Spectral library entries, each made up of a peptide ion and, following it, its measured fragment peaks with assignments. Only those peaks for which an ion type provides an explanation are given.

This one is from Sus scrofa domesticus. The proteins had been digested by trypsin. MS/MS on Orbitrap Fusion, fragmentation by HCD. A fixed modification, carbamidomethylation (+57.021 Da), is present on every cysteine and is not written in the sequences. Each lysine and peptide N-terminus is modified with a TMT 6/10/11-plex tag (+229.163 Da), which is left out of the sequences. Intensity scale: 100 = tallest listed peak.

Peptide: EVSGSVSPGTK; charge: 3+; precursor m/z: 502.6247
102.055 6 <imm E>; 155.081 11 <internal PG>; 159.113 3 <internal VS-CO>; 187.108 5 <internal VS>; 230.170 100 <whole tag>;
256.129 4 <internal PGT>; 258.671 5 <y3-H2O++>; 307.197 20 <y4-H2O++>; 316.202 30 <y4++>; 331.218 6 <a1+>;
359.212 25 <b1+>; 376.276 51 <y1+>; 430.286 7 <a2+>; 458.281 22 <b2+>; 477.323 29 <y2+>;
516.334 18 <y3-H2O+>; 534.344 75 <y3+>; 545.312 17 <b3+>; 584.323 7 <b4-H2O+>; 602.334 31 <b4+>;
613.387 4 <y4-H2O+>; 631.397 53 <y4+>; 661.371 28 <a5+>; 671.355 38 <b5-H2O+>; 689.366 74 <b5+>;
718.428 8 <y5+>; 760.439 10 <a6+>; 770.423 8 <b6-H2O+>; 788.434 15 <b6+>; 847.472 5 <a7+>;
875.466 10 <b7+>
Confidence in the match: 99%

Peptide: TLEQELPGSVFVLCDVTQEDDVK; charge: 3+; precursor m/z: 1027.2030
120.080 15 <imm F>; 219.149 7 <internal VF-CO>; 224.102 24 <internal PGS-H2O>; 230.170 43 <whole tag>; 240.097 5 <internal EQ-H2O>;
242.113 12 <internal PGS>; 247.144 5 <internal VF>; 258.108 7 <internal EQ>; 276.064 8 <internal CD>; 376.275 55 <y1+>;
389.148 7 <internal LCD>; 475.343 22 <y2+>; 488.249 7 <internal PGSVF>; 573.344 9 <b3+>; 587.316 6 <internal PGSVFV>;
590.370 16 <y3+>; 701.402 10 <b4+>; 705.396 17 <y4+>; 802.450 7 <a5+>; 816.427 5 <y5-H2O+>;
830.444 50 <b5+>; 834.442 22 <y5+>; 915.534 7 <a6+>; 943.527 100 <b6+>; 962.496 11 <y6+>;
1063.541 24 <y7+>; 1162.607 5 <y8+>; 1166.617 7 <b9-H2O+>; 1184.635 5 <b9+>; 1277.636 5 <y9+>;
1283.704 5 <b10+>
Confidence in the match: 98%

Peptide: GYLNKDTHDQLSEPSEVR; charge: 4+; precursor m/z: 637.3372
110.071 46 <imm H>; 158.092 9 <y1-NH3+>; 175.119 49 <y1+>; 230.170 100 <whole tag>; 274.187 26 <y2+>;
450.255 11 <b2+>; 501.605 43 <b9+++>; 517.823 11 <b5++>; 544.291 14 <b10+++>; 544.625 20 <b10+++ M+1>;
563.338 11 <b3+>; 575.336 85 <b6++>; 587.314 51 <y5+>; 616.853 17 <b7-H2O++>; 625.859 48 <b7++>;
677.380 26 <b4+>; 751.903 24 <b9++>; 803.388 45 <y7+>; 916.473 18 <y8+>; 1044.530 10 <y9+>;
1159.553 8 <y10+>
Confidence in the match: 99%

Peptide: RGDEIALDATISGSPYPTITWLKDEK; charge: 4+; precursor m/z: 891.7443
136.075 12 <imm Y>; 199.107 10 <internal PT>; 230.170 63 <whole tag>; 279.663 7 <b3++>; 344.184 14 <b4++>;
376.275 54 <y1+>; 400.726 8 <b5++>; 436.245 16 <b6++>; 492.787 16 <b7++>; 505.318 20 <y2+>;
545.843 7 <y5++>; 550.300 100 <b8++>; 558.319 8 <b3+>; 585.819 29 <b9++>; 620.345 9 <y3+>;
627.337 52 <b10-H2O++>; 636.341 33 <b10++>; 638.886 9 <y6++>; 683.881 9 <b11-H2O++>; 689.409 13 <y7++>;
689.910 14 <y7++ M+1>; 692.884 7 <b11++>; 736.399 8 <b12++>; 745.952 10 <y8++>; 755.904 8 <b13-H2O++>;
796.475 9 <y9++>; 808.431 8 <b14++>; 835.994 6 <y10-H2O++>; 845.001 67 <y10++>; 975.058 27 <y12++>;
977.601 7 <y4+>; 1047.088 7 <y14++>; 1099.590 12 <b8+>; 1170.636 7 <b9+>; 1253.667 6 <b10-H2O+>
Confidence in the match: 99%